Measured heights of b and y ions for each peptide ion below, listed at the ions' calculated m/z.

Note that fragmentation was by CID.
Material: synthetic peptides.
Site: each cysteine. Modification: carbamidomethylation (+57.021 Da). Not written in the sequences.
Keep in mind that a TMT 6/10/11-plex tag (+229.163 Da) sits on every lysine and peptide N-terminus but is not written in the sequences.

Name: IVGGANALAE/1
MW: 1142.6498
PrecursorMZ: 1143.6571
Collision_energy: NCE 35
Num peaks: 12
343.2543 7 b1
442.3227 15 b2
499.3441 8 b3
556.3656 7 b4
627.4027 13 b5
645.3203 1 y7
702.3417 1 y8
741.4457 40 b6
801.4101 7 y9
812.4828 73 b7
925.5668 100 b8
996.6039 72 b9

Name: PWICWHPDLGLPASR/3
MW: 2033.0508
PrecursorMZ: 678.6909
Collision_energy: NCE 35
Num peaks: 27
414.7323 2 y8^2
430.2408 28 y4
463.2587 11 y9^2
513.3023 7 b2
531.7881 5 y10^2
543.3250 6 y5
555.2812 16 b6^2
600.3464 18 y6
624.8278 4 y11^2
626.3864 22 b3
661.3211 21 b8^2
704.8431 3 y12^2
713.4304 35 y7
717.8632 4 b9^2
746.3738 12 b10^2
761.3852 2 y13^2
786.4170 26 b4
802.9159 39 b11^2
828.4574 11 y8
851.4423 4 b12^2
854.4249 2 y14^2
886.9608 3 b13^2
925.5101 100 y9
930.4769 8 b14^2
972.4963 32 b5
1062.5691 3 y10
1109.5552 14 b6

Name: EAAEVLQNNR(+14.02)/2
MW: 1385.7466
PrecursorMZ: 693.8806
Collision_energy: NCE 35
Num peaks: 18
303.1775 4 y2
359.2128 48 b1
417.2205 8 y3
430.2499 37 b2
479.2592 1 y8^2
501.2870 34 b3
545.2791 16 y4
630.3297 100 b4
658.3631 34 y5
729.3980 92 b5
757.4315 47 y6
842.4821 64 b6
886.4741 32 y7
957.5112 43 y8
970.5406 32 b7
1028.5483 67 y9
1084.5836 16 b8
1198.6266 20 b9

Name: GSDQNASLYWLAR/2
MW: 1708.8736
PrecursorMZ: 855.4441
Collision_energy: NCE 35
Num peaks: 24
287.1917 5 b1
359.2401 3 y3
374.2237 7 b2
489.2506 100 b3
490.2716 12 y8^2
545.3195 10 y4
547.2931 1 y9^2
617.3092 9 b4
708.3828 12 y5
731.3522 13 b5
802.3893 14 b6
821.4669 7 y6
889.4213 11 b7
908.4988 11 y7
979.5359 11 y8
1002.5054 24 b8
1093.5789 12 y9
1165.5687 38 b9
1221.6375 98 y10
1336.6644 5 y11
1351.6479 11 b10
1423.6964 6 y12
1464.7321 9 b11
1535.7692 18 b12

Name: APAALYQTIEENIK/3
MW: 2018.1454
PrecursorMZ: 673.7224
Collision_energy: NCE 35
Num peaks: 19
301.2073 5 b1
376.2757 100 y1
469.2972 2 b3
487.7896 5 y6^2
489.3598 26 y2
538.3135 5 y7^2
540.3343 5 b4
602.3428 9 y8^2
603.4027 33 y3
653.4184 30 b5
732.4453 21 y4
816.4817 14 b6
859.9799 5 y13^2
861.4879 40 y5
944.5403 14 b7
974.5720 5 y6
1045.5880 7 b8
1075.6196 5 y7
1158.6720 12 b9

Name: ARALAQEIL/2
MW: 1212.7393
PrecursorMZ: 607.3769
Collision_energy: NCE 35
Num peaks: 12
245.1860 1 y2
356.7370 2 b5^2
420.7663 10 b6^2
457.3084 1 b2
485.2876 100 b7^2
528.3455 14 b3
541.8296 73 b8^2
641.4296 2 b4
712.4667 3 b5
840.5253 5 b6
969.5679 14 b7
1082.6520 1 b8

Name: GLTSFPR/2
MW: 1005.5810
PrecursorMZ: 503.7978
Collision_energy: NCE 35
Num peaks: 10
175.1190 15 y1
272.1717 15 y2
287.1917 12 b1
400.2757 16 b2
419.2401 7 y3
588.3555 53 b4
607.3198 21 y5
720.4039 8 y6
735.4238 100 b5
832.4766 12 b6

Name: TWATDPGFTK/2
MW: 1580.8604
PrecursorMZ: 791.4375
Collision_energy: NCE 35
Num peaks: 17
331.2179 9 b1
376.2757 7 y1
477.3234 5 y2
517.2972 7 b2
588.3343 9 b3
624.3918 3 y3
681.4133 2 y4
689.3820 6 b4
778.4661 100 y5
804.4089 88 b5
893.4930 4 y6
958.4832 1 b7
994.5406 8 y7
1065.5778 4 y8
1105.5516 2 b8
1206.5992 1 b9
1251.6571 4 y9